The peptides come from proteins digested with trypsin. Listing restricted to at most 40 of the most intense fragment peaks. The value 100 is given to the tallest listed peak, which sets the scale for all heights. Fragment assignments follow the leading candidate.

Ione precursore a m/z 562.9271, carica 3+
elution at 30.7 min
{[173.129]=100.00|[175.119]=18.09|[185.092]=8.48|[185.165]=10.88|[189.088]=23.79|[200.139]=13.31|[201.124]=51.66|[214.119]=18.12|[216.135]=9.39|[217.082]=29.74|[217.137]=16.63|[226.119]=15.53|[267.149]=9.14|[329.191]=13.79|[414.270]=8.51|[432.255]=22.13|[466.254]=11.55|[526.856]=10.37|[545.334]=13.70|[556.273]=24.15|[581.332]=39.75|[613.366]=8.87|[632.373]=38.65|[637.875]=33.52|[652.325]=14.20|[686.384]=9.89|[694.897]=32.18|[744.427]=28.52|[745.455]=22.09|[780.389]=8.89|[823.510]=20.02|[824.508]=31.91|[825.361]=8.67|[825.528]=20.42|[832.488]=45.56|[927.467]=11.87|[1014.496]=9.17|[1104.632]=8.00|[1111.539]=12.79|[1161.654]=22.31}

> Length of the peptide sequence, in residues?
Residues: 14.

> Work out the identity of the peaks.
175.119 is y1+ +R, 329.191 is y3+ +GP, 466.254 is y4+ +H, 652.325 is y5+ +W, 780.389 is y6+ +Q, 927.467 is y7+ +F, 1014.496 is y8+ +S, 1111.539 is y9+ +P, 556.273 is y9++, 217.082 is b2+ +SE, 189.088 is a2+

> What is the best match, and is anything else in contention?
SEMIDPSFQWHGPR
Estimated probability: 99%
Lower-ranked matches: nothing close

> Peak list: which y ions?
y1, y3, y4, y5, y6, y7, y8 and y9.

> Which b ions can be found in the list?
b2.

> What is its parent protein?
Zona pellucida binding protein (M3Z389, Mustela putorius), residues 446 to 459 (other genes whose proteins hold it: 1).